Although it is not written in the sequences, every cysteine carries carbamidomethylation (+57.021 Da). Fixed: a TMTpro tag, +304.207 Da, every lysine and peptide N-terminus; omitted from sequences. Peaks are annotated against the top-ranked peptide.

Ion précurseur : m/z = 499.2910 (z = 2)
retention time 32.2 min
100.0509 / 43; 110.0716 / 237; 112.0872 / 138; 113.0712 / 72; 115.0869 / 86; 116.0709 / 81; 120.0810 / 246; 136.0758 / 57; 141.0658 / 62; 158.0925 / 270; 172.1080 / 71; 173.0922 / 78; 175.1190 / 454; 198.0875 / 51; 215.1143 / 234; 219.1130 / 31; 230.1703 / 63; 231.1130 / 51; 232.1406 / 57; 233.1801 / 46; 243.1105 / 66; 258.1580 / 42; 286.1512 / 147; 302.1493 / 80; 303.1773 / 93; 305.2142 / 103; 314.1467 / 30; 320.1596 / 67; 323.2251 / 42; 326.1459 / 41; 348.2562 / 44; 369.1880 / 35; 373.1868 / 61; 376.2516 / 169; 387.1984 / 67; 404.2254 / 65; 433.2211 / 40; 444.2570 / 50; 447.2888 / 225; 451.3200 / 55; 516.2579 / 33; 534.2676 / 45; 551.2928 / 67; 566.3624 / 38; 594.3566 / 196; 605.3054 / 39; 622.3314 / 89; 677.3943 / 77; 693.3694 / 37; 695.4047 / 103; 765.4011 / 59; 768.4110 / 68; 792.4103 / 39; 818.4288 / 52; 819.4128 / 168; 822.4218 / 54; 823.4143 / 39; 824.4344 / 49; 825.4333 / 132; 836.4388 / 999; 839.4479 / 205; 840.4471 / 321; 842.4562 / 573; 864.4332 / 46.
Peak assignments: 112.0872 [Imm-R-NH3]; 120.0810 [Imm-F]; 158.0925 [y1-NH3]; 175.1190 [y1]; 215.1143 [y2-NH3]; 232.1406 [y2]; 286.1512 [y3-NH3]; 302.1493 [int. AFT-H2O]; 303.1773 [y3]; 305.2142 [whole tag]; 320.1596 [int. AFT]; 348.2562 [a1]; 376.2516 [b1]; 387.1984 [y4-NH3]; 404.2254 [y4]; 447.2888 [b2]; 534.2676 [y5-NH3]; 551.2928 [y5]; 566.3624 [a3]; 594.3566 [b3]; 605.3054 [y6-NH3]; 622.3314 [y6]; 677.3943 [b4-H2O]; 695.4047 [b4]
Proposed sequence: AAFTAGR (99%)
Modifications: only the fixed ones
Chemical formula: C38[13C]7H73N11[15N]2O12
Mass error: -0.3 ppm
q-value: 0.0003
Source protein: Enolase-phosphatase E1 (ENOPH1, Q9UHY7)
Residues: 120-126
Measured neutral mass: 996.567 Da
Stretches of unproven order: none

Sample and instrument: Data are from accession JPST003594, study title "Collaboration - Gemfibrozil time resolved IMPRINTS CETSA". Species: Homo sapiens. Recorded for this sample: strain: PC3; fraction: 12. The digesting enzyme was trypsin. The fragmentation method was HCD, and the measurements were made on Q Exactive.